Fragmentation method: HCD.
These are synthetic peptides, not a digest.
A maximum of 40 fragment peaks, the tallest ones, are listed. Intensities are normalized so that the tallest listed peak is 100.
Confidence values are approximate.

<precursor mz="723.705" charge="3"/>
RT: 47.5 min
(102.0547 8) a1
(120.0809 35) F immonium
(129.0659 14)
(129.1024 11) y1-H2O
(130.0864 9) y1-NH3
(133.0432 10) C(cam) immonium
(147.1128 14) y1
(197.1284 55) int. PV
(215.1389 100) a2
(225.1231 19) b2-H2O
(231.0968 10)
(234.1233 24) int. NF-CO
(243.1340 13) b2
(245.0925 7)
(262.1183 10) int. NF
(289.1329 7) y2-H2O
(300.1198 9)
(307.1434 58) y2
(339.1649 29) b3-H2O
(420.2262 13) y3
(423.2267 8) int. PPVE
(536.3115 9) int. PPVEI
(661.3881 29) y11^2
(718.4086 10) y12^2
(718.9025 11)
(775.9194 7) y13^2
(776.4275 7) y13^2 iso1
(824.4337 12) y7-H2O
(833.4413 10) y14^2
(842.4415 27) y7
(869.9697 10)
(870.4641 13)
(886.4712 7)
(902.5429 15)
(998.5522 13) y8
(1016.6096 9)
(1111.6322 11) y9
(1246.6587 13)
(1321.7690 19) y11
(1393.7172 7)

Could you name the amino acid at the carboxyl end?
The residue is lysine (K).

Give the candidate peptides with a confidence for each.
- EINFDDNPLLRPPVEIC[Carbamidomethyl]K, 0.99